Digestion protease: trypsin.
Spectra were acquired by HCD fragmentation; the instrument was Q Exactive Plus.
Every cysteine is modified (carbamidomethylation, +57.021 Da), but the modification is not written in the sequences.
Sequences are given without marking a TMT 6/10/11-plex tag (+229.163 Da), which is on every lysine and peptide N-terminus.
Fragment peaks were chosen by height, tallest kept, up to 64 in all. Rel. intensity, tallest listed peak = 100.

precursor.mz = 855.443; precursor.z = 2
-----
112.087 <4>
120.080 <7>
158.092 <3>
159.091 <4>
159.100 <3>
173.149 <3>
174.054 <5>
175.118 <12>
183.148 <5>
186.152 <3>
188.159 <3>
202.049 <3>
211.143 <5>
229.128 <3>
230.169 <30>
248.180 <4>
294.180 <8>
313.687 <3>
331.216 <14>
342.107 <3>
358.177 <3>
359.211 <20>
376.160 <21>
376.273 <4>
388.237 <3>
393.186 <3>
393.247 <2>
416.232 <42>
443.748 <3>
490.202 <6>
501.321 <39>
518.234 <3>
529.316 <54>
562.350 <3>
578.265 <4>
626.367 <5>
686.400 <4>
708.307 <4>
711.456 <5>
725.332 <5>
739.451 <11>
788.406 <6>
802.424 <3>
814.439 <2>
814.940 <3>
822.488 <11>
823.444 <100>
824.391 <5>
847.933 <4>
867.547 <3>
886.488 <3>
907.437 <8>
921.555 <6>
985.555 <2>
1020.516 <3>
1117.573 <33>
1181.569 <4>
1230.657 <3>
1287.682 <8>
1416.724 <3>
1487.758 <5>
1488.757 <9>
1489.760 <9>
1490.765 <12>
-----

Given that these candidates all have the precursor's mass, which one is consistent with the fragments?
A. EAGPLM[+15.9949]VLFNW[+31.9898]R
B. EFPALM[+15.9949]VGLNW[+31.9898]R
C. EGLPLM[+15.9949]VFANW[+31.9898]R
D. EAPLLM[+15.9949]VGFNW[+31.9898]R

Answer: C, EGLPLM[+15.9949]VFANW[+31.9898]R. Count of matched b and y ions: 3 for A, 3 for B, 12 for C and 3 for D.

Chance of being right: 90%
Ion assignments: 175.118 y1; 393.186 y2; 578.265 y4; 725.332 y5; 1181.569 y9; 359.211 b1; 416.232 b2; 529.316 b3; 626.367 b4; 739.451 b5; 886.488 b6; 985.555 b7; 158.092 y1-NH3; 376.160 y2-NH3; 490.202 y3-NH3; 708.307 y5-NH3; 907.437 y7-CH4SO; 1020.516 y8-CH4SO; 1117.573 y9-CH4SO; 1230.657 y10-CH4SO; 1287.682 y11-CH4SO; 822.488 b6-CH4SO; 921.555 b7-CH4SO; 331.216 a1; 388.237 a2; 501.321 a3; 711.456 a5; 823.444 precursor-CH4SO^2+; 183.148 int. LP-CO; 211.143 int. LP; 358.177 int. PLM[+15.9949]; 112.087 imm R-NH3; 120.080 imm F; 159.091 imm W; 230.169 cleaved tag